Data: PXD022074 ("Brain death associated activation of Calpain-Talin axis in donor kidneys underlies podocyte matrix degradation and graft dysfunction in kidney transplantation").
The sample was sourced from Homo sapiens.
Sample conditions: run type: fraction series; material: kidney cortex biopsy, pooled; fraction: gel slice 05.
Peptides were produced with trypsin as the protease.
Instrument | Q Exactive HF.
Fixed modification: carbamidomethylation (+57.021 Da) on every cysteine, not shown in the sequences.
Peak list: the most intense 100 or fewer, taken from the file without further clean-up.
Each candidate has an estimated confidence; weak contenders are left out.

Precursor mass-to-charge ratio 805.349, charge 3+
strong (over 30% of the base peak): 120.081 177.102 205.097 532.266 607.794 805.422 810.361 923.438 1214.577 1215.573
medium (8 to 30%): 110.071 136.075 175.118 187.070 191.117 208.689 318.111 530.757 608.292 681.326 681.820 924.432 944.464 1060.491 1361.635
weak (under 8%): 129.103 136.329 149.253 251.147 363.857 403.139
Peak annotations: 175.118: y1, 532.266: y4, 810.361: y6, 923.438: y7, 1060.491: y8, 530.757: y8^2, 1214.577: y10, 607.794: y10^2, 1361.635: y11, 681.326: y11^2, 205.097: b2, 177.102: a2, 187.070: int. GE, 318.111: int. DMA, 110.071: immonium H, 120.081: immonium F, 136.075: immonium Y, 608.292: y10^2 iso1, 1215.573: y10 iso1
Sequence: GFTGEDEDMAFPGHLYDEVER 90%
Mods: none | Molecular formula: C105H148N26O38S | Theoretical neutral mass: 2413.0169 Da | Explained intensity: 82% | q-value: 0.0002 | Protein: Nephrin (NPHS1, O60500) | Organism: Homo sapiens | Precursor neutral mass: 2413.025 Da